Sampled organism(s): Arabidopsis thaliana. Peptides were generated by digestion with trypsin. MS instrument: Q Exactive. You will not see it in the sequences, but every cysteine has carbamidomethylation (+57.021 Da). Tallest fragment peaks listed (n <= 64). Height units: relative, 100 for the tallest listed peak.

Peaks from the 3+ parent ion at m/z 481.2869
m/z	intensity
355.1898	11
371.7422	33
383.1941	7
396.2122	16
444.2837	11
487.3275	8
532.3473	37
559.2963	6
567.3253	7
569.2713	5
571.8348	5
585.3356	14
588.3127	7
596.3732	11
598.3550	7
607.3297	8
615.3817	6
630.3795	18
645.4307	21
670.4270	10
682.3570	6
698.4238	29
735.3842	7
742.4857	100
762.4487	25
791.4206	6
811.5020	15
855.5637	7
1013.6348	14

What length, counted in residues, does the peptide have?
Residue count: 13.

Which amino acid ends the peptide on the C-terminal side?
Residue: lysine (K).

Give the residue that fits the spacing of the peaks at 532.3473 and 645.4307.
The peaks are 113.0834 apart, matching leucine or isoleucine (L/I) with residue mass 113.0841.

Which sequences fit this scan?
LWEGTLPLGSLKK
Posterior probability: 0.99

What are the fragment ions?
742.49 -> y7+; 532.35 -> y5+; 371.74 -> y7++; 645.43 -> y6+; 1013.63 -> y10+; 596.37 -> int PLGSLK; 855.56 -> y8+; 682.36 -> b6-H2O+; 571.83 -> y11++; 569.27 -> b5-H2O+

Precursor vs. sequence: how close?
A theoretical m/z of 481.2853 puts the error at +3.3 ppm.

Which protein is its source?
Disease resistance protein RPP4 (RPP4, F4JNA9), residues 622 to 634; the same sequence is also encoded elsewhere (other genes: 66).

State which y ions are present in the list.
y5, y6, y7, y8, y10 and y11.